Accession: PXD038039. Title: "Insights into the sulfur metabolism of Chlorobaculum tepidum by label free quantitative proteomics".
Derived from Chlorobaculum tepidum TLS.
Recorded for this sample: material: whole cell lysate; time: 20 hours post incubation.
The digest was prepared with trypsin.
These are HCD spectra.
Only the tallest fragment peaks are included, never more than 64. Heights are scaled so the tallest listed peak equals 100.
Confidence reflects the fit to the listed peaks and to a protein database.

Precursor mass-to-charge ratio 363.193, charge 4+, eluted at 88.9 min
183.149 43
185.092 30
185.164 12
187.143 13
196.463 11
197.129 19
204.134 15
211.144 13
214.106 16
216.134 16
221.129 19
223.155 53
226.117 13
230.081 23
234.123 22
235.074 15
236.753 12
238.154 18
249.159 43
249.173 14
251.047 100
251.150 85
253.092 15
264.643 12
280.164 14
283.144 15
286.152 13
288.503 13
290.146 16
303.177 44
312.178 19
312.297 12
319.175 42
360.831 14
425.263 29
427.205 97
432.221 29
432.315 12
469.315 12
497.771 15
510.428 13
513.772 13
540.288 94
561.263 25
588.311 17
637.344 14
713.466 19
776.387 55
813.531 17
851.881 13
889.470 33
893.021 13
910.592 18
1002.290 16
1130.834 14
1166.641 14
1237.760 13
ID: FYLHLSKEEQR
Estimated probability: 99%
Molecular formula: C66H100N18O19 | Theoretical neutral mass: 1448.7412 Da | Intensity explained: 16% | Bonds covered: 6 of 10 | Protein: Polyphosphate kinase-2-related domain-containing protein (CT1082, Q8KDG8) | Location: 181-191 | Species: Chlorobaculum tepidum | Observed mass: 1448.743 Da | Order not shown by the fragments: F1-L3, S6-K7, Q10-R11
Identified fragments: a2 at 283.144, y2-NH3 at 286.152, y2 at 303.177, y3 at 432.221, y8++ at 513.772, y4 at 561.263, y6 at 776.387, y7 at 889.470